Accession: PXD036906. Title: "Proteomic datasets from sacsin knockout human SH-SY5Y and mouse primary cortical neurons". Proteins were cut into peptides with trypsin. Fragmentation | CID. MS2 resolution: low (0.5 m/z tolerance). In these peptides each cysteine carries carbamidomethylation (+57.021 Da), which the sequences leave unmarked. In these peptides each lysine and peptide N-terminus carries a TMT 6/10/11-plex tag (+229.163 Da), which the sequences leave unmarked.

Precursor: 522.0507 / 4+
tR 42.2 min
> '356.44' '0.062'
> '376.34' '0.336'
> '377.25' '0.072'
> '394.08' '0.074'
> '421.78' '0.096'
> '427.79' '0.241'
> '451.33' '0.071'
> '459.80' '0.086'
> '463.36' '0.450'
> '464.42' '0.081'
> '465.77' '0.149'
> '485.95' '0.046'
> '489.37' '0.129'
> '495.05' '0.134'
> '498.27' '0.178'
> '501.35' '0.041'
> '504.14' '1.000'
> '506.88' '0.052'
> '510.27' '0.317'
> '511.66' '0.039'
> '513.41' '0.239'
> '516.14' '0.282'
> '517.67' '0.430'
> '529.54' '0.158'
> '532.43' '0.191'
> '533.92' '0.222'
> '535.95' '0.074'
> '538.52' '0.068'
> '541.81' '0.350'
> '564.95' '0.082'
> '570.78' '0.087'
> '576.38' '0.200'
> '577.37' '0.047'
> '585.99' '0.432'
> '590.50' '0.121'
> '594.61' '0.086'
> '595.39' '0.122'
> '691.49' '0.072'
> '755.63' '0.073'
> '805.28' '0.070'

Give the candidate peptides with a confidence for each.
RGQVTGTHLTNDISK
Probability correct: 95%

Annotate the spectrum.
376.34 y1, 377.25 y1 13C, 427.79 b10(3+), 463.36 y2, 464.42 y2 13C, 501.35 y7-H2O(2+), 504.14 b12(3+), 510.27 y7(2+), 517.67 prec-H2O(4+), 533.92 b8(2+), 541.81 b13(3+), 576.38 y3, 577.37 y3 13C, 590.50 b9(2+), 691.49 y4, 755.63 b12(2+)

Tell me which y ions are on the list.
y1, y2, y3, y4 and y7.

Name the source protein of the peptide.
Sterol-4-alpha-carboxylate 3-dehydrogenase, decarboxylating (Nsdhl, Q9R1J0), residues 11 to 25.

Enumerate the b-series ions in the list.
b8, b9, b10, b12 and b13.

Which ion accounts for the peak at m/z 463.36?
The signal at m/z 463.36 is annotated y2: the last 2 residues (SK), charge 1+.